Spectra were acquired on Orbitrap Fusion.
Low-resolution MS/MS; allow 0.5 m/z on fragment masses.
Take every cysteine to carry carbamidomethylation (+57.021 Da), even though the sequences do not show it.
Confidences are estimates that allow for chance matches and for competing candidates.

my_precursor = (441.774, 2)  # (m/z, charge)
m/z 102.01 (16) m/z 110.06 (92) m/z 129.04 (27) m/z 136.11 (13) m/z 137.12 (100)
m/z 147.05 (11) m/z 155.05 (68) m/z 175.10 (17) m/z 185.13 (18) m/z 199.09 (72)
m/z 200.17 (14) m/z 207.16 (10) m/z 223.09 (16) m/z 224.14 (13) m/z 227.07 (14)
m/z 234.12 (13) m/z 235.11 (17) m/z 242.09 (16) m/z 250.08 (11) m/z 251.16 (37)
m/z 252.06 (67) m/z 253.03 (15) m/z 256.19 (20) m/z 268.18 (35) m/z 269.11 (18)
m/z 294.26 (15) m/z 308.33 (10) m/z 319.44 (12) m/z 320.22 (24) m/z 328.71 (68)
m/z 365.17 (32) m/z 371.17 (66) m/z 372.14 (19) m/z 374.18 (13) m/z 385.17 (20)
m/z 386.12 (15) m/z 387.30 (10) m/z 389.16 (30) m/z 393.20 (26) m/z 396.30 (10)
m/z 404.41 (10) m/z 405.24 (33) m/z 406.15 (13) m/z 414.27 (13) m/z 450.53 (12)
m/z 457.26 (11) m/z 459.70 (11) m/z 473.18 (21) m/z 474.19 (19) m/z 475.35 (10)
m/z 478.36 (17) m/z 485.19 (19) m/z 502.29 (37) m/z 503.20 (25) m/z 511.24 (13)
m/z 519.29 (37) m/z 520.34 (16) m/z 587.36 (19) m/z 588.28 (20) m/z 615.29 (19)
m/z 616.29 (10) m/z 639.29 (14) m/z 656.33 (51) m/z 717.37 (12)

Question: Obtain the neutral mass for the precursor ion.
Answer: Evaluating 2 × (m/z − 1.00728) gives 881.533 Da.

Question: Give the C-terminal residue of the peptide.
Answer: K, that is, lysine.

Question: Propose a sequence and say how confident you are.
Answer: LLHNHLK(+8)
Match probability: 0.99

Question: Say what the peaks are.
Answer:
155.05	y1
268.18	y2
405.24	y3
519.29	y4
656.33	y5
328.71	y5++
385.17	y6++
227.07	b2
615.29	b5
137.12	y1-H2O
639.29	y5-NH3
199.09	a2
110.06	imm(H)
520.34	y4 isotope